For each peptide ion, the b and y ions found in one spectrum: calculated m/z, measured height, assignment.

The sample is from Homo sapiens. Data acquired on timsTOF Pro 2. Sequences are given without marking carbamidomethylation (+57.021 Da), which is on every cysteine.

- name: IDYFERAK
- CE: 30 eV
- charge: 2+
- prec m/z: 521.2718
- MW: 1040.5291
m/z | norm. int. | ion
229.1183 | 26.5 | b2
374.2510 | 9.7 | y3
392.1816 | 30.4 | b3
503.2936 | 47.4 | y4
650.3621 | 95.3 | y5
813.4254 | 49.6 | y6
824.3937 | 14.0 | b6
895.4308 | 15.7 | b7
928.4523 | 100.0 | y7

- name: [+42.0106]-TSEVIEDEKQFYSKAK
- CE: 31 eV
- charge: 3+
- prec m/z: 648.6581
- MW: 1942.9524
m/z | norm. int. | ion
231.0975 | 19.3 | b2
360.1401 | 47.8 | b3
433.2769 | 15.9 | y4
459.2086 | 29.6 | b4
500.2847 | 22.4 | y8++
564.8060 | 27.8 | y9++
572.2926 | 17.8 | b5
596.3402 | 24.4 | y5
622.3195 | 53.5 | y10++
674.8170 | 10.2 | b11++
686.8408 | 36.5 | y11++
701.3352 | 17.6 | b6
743.3828 | 100.0 | y12++
743.4086 | 22.6 | y6
792.9171 | 49.1 | y13++
857.4384 | 49.1 | y14++
871.4672 | 25.2 | y7
900.9543 | 30.9 | y15++
999.5622 | 18.5 | y8
1201.5583 | 11.7 | b10
1243.6317 | 16.7 | y10
1348.6267 | 9.6 | b11
1372.6743 | 11.1 | y11

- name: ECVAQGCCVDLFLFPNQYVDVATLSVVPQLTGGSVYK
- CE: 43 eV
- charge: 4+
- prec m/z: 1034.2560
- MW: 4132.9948
m/z | norm. int. | ion
574.8192 | 60.3 | y11++
588.2446 | 44.0 | b5
610.3195 | 47.4 | y6
1049.5626 | 100.0 | y10
1148.6310 | 28.7 | y11
1169.6180 | 34.4 | y22++
1218.1445 | 48.8 | y23++
1292.5068 | 29.2 | b11
1334.7314 | 28.7 | y13
1552.6593 | 29.7 | b13
1699.7277 | 23.9 | b14

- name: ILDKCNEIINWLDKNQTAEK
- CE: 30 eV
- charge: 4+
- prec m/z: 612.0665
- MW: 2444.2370
m/z | norm. int. | ion
227.1754 | 58.5 | b2
276.1554 | 54.4 | y2
409.7220 | 76.6 | y7++
437.2104 | 90.0 | b7++
467.2354 | 76.0 | y8++
493.7524 | 57.9 | b8++
523.7775 | 87.7 | y9++
576.2988 | 40.9 | y5
616.8171 | 55.6 | y10++
630.3279 | 63.1 | b5
673.8386 | 100.0 | y11++
690.3417 | 71.9 | y6
730.3806 | 65.5 | y12++
744.3709 | 40.9 | b6
786.9227 | 19.9 | y13++
818.4366 | 38.6 | y7
851.4440 | 63.7 | y14++
873.4135 | 42.7 | b7
908.4654 | 45.0 | y15++
933.4636 | 69.6 | y8
986.4976 | 48.5 | b8
988.4807 | 71.9 | y16++
1046.5476 | 50.9 | y9
1232.6270 | 25.7 | y10
1346.6699 | 23.4 | y11

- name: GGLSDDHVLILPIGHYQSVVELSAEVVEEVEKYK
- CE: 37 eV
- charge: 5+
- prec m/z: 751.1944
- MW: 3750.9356
m/z | norm. int. | ion
310.1761 | 59.1 | y2
315.1663 | 58.5 | b4
438.2711 | 47.0 | y3
512.2715 | 37.6 | y8++
567.3137 | 69.0 | y4
609.3299 | 48.6 | b12++
661.8455 | 64.1 | y11++
666.3821 | 37.0 | y5
705.3616 | 48.6 | y12++
761.9036 | 74.0 | y13++
781.3475 | 56.3 | b8
795.4247 | 84.5 | y6
826.4249 | 34.3 | y14++
875.9591 | 100.0 | y15++
894.4316 | 52.0 | b9
908.4730 | 57.5 | b17++
924.4673 | 28.2 | y7
925.4933 | 49.2 | y16++
951.9891 | 37.0 | b18++
1001.5233 | 59.7 | b19++
1007.5156 | 36.5 | b10
1023.5357 | 72.4 | y8
1033.0386 | 70.2 | y18++
1114.5703 | 75.7 | y19++
1115.5787 | 58.5 | b21++
1120.5997 | 11.6 | b11
1122.6041 | 40.3 | y9
1183.0997 | 5.5 | y20++
1251.6467 | 42.0 | y10
1322.6838 | 29.8 | y11
1409.7158 | 49.7 | y12

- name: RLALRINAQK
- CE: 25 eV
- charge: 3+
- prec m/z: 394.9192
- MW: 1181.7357
m/z | norm. int. | ion
270.1924 | 14.1 | b2
275.1714 | 23.6 | y2
305.7110 | 15.0 | b5++
341.2296 | 12.1 | b3
346.2085 | 6.9 | y3
362.2531 | 16.4 | b6++
419.2745 | 52.3 | b7++
454.3136 | 16.9 | b4
454.7931 | 61.3 | b8++
457.2825 | 13.8 | y8++
460.2514 | 17.9 | y4
513.8246 | 41.6 | y9++
518.8223 | 100.0 | b9++
610.4147 | 12.1 | b5
908.5789 | 7.2 | b8
913.5578 | 10.6 | y8
1026.6418 | 4.9 | y9

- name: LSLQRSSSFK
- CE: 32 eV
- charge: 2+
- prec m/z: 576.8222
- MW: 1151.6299
m/z | norm. int. | ion
294.1812 | 100.0 | y2
381.2133 | 76.7 | y3
468.2453 | 70.5 | y4
711.3784 | 4.7 | y6
772.4312 | 53.4 | b7
839.4370 | 48.2 | y7
859.4632 | 66.8 | b8
952.5211 | 42.5 | y8
1006.5316 | 88.6 | b9
1039.5531 | 32.6 | y9

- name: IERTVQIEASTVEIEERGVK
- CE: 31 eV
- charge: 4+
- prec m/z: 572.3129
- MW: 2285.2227
m/z | norm. int. | ion
243.1339 | 7.8 | b2
300.1792 | 13.9 | b5++
303.2027 | 6.7 | y3
359.1981 | 8.1 | y6++
364.2085 | 13.1 | b6++
399.2350 | 16.5 | b3
415.7402 | 19.1 | y7++
420.7505 | 13.4 | b7++
459.3038 | 10.5 | y4
480.2614 | 33.2 | y8++
485.2718 | 17.1 | b8++
500.2827 | 25.8 | b4
520.7904 | 16.6 | b9++
529.7957 | 15.6 | y9++
564.3064 | 14.2 | b10++
580.3195 | 21.4 | y10++
588.3464 | 15.2 | y5
599.3511 | 52.4 | b5
614.8303 | 17.6 | b11++
623.8355 | 32.9 | y11++
659.3541 | 62.5 | y12++
717.3890 | 15.6 | y6
723.8754 | 40.9 | y13++
727.4097 | 100.0 | b6
780.4174 | 21.1 | y14++
830.4730 | 39.0 | y7
840.4938 | 30.3 | b7
844.4467 | 12.3 | y15++
914.4703 | 7.4 | b16++
944.5048 | 6.9 | y17++
959.5156 | 29.0 | y8
969.5364 | 11.7 | b8
1021.0317 | 10.1 | b18++
1040.5735 | 6.7 | b9
1058.5841 | 7.8 | y9
1159.6317 | 4.7 | y10
1228.6532 | 1.1 | b11
1246.6637 | 5.5 | y11
1317.7009 | 8.6 | y12
1446.7434 | 8.1 | y13
1456.7642 | 5.2 | b13

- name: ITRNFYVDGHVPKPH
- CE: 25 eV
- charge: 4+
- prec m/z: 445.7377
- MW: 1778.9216
m/z | norm. int. | ion
253.1295 | 41.6 | y2
357.7059 | 66.8 | y6++
398.2110 | 77.9 | b6++
443.7301 | 100.0 | y8++
478.2773 | 71.2 | y4
485.2831 | 73.0 | b4
493.2643 | 47.8 | y9++
574.7960 | 38.5 | y10++
577.3456 | 54.0 | y5
632.3515 | 41.2 | b5
795.4148 | 8.4 | b6
886.4530 | 32.3 | y8
985.5214 | 4.0 | y9
1066.5316 | 4.9 | b9

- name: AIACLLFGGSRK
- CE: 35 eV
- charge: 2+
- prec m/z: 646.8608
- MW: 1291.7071
m/z | norm. int. | ion
256.1656 | 18.5 | b3
303.2139 | 16.8 | y2
390.2459 | 16.1 | y3
416.1962 | 31.6 | b4
447.2674 | 16.7 | y4
504.2889 | 40.5 | y5
529.2803 | 20.8 | b5
642.3643 | 15.0 | b6
651.3573 | 100.0 | y6
764.4413 | 76.2 | y7
789.4327 | 11.4 | b7
846.4542 | 10.7 | b8
877.5254 | 29.3 | y8
990.5077 | 1.4 | b10
1037.5560 | 28.0 | y9
1108.5931 | 20.3 | y10
1146.6089 | 6.5 | b11

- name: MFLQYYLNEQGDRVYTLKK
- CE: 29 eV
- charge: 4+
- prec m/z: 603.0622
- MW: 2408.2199
m/z | norm. int. | ion
275.2078 | 20.8 | y2
279.1162 | 27.0 | b2
392.2002 | 38.0 | b3
489.3395 | 11.2 | y4
511.8033 | 31.6 | y8++
520.2588 | 20.1 | b4
540.3140 | 38.0 | y9++
604.3433 | 21.8 | y10++
652.4028 | 23.4 | y5
668.8646 | 17.2 | y11++
683.3221 | 22.5 | b5
725.8860 | 100.0 | y12++
782.4281 | 34.4 | y13++
846.3855 | 23.7 | b6
863.9598 | 23.9 | y14++
945.4915 | 38.7 | y15++
959.4695 | 15.1 | b7
1009.5208 | 20.3 | y16++
1073.5125 | 17.9 | b8
1139.5969 | 2.2 | y18++